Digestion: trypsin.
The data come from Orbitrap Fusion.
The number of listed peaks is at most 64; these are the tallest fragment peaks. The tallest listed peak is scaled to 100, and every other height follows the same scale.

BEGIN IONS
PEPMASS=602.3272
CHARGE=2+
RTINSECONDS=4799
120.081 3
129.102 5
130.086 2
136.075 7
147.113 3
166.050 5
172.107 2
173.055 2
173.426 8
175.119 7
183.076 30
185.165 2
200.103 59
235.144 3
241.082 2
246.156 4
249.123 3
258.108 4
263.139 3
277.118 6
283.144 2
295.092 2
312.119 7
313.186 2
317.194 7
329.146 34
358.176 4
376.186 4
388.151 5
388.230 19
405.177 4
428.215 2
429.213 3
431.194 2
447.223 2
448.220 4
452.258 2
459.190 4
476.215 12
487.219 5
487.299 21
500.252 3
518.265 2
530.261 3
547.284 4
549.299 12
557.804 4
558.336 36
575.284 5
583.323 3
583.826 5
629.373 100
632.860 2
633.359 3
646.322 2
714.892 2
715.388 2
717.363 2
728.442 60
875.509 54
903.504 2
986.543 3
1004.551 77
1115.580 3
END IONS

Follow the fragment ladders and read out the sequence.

The precursor has m/z 602.3272 and charge 2+, which gives a neutral mass of 1202.640 Da.

Stepping through the y ions from the C-terminus, beginning from water plus a proton (19.018):
y1 175.119: +156.101 = R
y2 246.156: +71.037 = A
y3 317.194: +71.038 = A
y4 388.230: +71.036 = A
y5 487.299: +99.069 = V
y6 558.336: +71.037 = A
y7 629.373: +71.037 = A
y8 728.442: +99.069 = V
y9 875.509: +147.067 = F
y10 1004.551: +129.042 = E
Spacing between the final y ion and MH+: 199.10 = a mass that would fit A + Q

b ions read from the N-terminal end; the starting point is a proton (1.007):
b2 200.103: +199.096 = a mass that would fit A + Q
b3 329.146: +129.043 = E
b4 476.215: +147.069 = F
b5 575.284: +99.069 = V
b6 646.322: +71.038 = A
b7 717.363: +71.041 = A

So far the sequence reads (199.096 Da)EFVAAVAAAR, with masses in place of the unread parts.

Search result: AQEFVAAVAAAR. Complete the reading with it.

AQ weighs 199.096, for the gap of 199.096.
Calculated mass 1202.641 Da; observed 1202.640 Da.

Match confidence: 0.99
What each peak is: [(120.08, "imm(F)"), (172.11, "a2+"), (175.12, "y1+"), (183.08, "b2-NH3+"), (200.10, "b2+"), (246.16, "y2+"), (249.12, "int EF-CO"), (258.11, "int QE"), (277.12, "int EF"), (312.12, "b3-NH3+"), (313.19, "int AAVA"), (317.19, "y3+"), (329.15, "b3+"), (358.18, "int EFV-H2O"), (376.19, "int EFV"), (388.23, "y4+"), (405.18, "int QEF"), (447.22, "int EFVA"), (448.22, "a4+"), (459.19, "b4-NH3+"), (476.22, "b4+"), (487.30, "y5+"), (547.28, "a5+"), (557.80, "y11-H2O++"), (558.34, "y6+"), (575.28, "b5+"), (629.37, "y7+"), (646.32, "b6+"), (717.36, "b7+"), (728.44, "y8+"), (875.51, "y9+"), (986.54, "y10-H2O+"), (1004.55, "y10+"), (1115.58, "y11-NH3+")]